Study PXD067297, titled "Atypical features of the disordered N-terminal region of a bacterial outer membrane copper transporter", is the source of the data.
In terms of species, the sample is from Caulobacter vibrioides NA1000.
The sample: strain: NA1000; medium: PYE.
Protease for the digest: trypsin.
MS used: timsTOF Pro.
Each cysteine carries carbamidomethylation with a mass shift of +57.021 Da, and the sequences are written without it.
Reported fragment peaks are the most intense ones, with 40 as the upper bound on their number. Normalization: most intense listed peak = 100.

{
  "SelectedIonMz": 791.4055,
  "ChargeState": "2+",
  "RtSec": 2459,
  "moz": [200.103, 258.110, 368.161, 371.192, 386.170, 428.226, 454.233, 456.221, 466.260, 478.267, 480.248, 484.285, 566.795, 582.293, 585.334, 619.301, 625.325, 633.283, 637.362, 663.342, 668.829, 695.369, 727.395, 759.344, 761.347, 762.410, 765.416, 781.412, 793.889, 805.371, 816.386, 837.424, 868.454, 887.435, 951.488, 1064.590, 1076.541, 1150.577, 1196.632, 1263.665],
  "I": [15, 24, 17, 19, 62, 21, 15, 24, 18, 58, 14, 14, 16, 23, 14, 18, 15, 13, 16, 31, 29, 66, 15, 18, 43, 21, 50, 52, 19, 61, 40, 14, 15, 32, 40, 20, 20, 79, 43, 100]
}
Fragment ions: 258.110 b3, 368.161 b4-H2O, 386.170 b4, 428.226 internal-QWL, 582.293 b6, 695.369 b7, 816.386 y7, 887.435 y8, 951.488 b10, 1150.577 b12, 1196.632 y11
Match: ADAQPVLAGQAQWLN (very strong)
Precursor mass error: +1.1 ppm
Explained intensity: 37%
Backbone bonds with an ion: 7 of 14
Source protein: Peptidoglycan-associated lipoprotein (pal, A0A0H3CC28)
Protein positions: 92-106
Order not fixed by the main ion series: A1-A3, P5-V6, G9-Q10, A11-Q12, W13-N15